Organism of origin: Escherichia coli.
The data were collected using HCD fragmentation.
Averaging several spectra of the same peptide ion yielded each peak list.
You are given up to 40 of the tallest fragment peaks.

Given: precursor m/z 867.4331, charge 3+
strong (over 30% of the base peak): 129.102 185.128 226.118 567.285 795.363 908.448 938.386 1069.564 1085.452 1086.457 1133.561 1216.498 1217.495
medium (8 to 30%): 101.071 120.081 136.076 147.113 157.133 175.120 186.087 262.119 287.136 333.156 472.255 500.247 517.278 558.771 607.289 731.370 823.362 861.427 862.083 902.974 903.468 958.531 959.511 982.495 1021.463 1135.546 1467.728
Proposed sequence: GTQAQFIMEKYGIPQISTGDM[Oxidation]LR [0.90]
Chemical formula: C113H182N30O36S2 | Theoretical neutral mass: 2599.2774 Da | Explained intensity: 44% | Backbone bonds with an ion: 6 of 22 | Protein match: Adenylate kinase (adk, P69441) | Position in protein: 14-36
Labelled peaks: 567.285 y10 2+, 1133.561 y10, 795.363 y7, 908.448 y8, 1069.564 y10-CH4SO, 175.120 y1, 101.071 imm. Q, 136.076 imm. Y, 120.081 imm. F, 1467.728 b13, 903.468 b16 2+, 731.370 y7-CH4SO, 607.289 y5, 287.136 b3, 861.427 prec-H2O 3+